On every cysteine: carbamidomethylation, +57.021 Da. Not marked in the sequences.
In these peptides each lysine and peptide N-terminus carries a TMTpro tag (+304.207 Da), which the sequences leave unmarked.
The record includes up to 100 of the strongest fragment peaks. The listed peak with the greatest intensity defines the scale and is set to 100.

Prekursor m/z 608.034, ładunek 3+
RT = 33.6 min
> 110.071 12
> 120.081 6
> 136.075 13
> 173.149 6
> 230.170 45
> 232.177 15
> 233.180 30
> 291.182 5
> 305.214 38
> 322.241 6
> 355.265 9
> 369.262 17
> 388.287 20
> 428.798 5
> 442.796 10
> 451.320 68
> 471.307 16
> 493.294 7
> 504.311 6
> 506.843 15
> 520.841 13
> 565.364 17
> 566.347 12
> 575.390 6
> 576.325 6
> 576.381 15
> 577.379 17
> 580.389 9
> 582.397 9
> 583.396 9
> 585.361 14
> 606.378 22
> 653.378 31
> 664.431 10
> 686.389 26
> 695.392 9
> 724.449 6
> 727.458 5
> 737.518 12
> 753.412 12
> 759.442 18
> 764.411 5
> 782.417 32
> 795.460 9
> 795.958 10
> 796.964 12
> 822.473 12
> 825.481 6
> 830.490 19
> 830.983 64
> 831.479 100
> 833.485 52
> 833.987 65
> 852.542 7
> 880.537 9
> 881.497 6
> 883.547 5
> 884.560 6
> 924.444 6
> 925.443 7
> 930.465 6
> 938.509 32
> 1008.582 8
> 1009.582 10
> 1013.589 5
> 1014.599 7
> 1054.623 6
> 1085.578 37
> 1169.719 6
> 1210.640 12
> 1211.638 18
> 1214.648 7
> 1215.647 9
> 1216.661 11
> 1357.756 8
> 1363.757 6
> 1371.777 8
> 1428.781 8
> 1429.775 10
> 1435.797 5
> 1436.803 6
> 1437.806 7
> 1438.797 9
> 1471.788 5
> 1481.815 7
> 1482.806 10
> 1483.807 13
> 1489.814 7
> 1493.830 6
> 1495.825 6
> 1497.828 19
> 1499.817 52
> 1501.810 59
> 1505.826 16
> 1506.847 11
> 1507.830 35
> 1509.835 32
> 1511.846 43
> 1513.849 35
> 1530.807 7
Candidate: KFGVESDK (confident)
Mods: only the fixed ones; Explained intensity: 23%; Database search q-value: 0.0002; Order taken from the database: none
Marked peaks:
120.081  immonium F
305.214  whole tag
369.262  b1++
442.796  b2++
451.320  y1
471.307  b3++
520.841  b4++
566.347  y2
585.361  b5++
653.378  y3
686.389  b7++
737.518  b1
764.411  y4-H2O
782.417  y4
881.497  y5
938.509  y6
1085.578  y7
1169.719  b5
1371.777  b7

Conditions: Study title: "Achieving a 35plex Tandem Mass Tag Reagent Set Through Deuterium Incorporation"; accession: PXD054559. Origin (species): Homo sapiens. Experimental condition: material: cells. The digestion used trypsin. The experiment used HCD for fragmentation.